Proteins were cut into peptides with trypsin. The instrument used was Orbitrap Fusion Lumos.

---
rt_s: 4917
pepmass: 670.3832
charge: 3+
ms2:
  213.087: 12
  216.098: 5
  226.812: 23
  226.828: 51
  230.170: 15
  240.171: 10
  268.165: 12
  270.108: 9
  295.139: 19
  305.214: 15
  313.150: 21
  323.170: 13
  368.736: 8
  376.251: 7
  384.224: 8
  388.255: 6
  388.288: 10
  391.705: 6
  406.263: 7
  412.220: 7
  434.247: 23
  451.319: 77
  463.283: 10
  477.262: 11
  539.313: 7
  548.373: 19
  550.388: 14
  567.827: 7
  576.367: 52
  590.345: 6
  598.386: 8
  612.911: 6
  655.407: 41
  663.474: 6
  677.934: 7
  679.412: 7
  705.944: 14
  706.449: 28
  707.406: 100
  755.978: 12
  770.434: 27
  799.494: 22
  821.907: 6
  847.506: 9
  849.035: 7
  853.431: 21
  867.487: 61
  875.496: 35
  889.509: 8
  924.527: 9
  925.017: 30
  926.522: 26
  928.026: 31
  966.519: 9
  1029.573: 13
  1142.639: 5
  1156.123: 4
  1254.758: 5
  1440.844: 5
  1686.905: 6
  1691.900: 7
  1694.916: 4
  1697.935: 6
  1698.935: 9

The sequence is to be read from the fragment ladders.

Converting the precursor at m/z 670.3832 (3+) to neutral mass gives 2008.128 Da.

Stepping through the y ions from the C-terminus, beginning from water plus a proton (19.018):
y1 451.319: +432.301 = K(+304.21)
y2 598.386: +147.067 = F
y3 655.407: +57.021 = G
y4 770.434: +115.027 = maybe D
y5 867.487: +97.053 = P
Intact peptide (MH+) less the final y ion: 1141.65 = an unresolved gap

b series read N-terminus first; origin at a proton (1.007):
b1 406.263: +405.256 = T with the terminal +304.21
b2 463.283: +57.020 = G
b3 576.367: +113.084 = L/I
b4 707.406: +131.039 = M
b6 875.496: +168.090 = a gap consistent with A + P
b8 1029.573: +154.077 = a gap consistent with G + P

The complement of y 867.487 lies 113.08 from b 1029.573: L/I

Putting the steps together: [TMTpro]-TGLM(168.090 Da)(154.077 Da)LP(115.027 Da)GFK[TMTpro]. This is not a full sequence. Read L as L or I.

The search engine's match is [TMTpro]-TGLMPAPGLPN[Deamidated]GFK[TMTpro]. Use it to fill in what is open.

168.090: PA, 168.090 by calculation
154.077: PG, 154.074 by calculation
115.027: N[Deamidated], 115.027 by calculation
The whole peptide comes to 2008.131 Da, against 2008.128 measured.

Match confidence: 0.99
Labelled peaks: int. PN[Deamidated] 213.09, int. PGL 268.17, int. PN[Deamidated]G 270.11, intact tag 305.21, int. PAPG 323.17, b_1 406.26, y_5²⁺ 434.25, y_1 451.32, b_2 463.28, a_3 548.37, y_8²⁺ 567.83, b_3 576.37, y_2 598.39, y_3 655.41, a_4 679.41, b_4 707.41, y_4 770.43, a_6 847.51, y_5 867.49, b_6 875.50, b_8 1029.57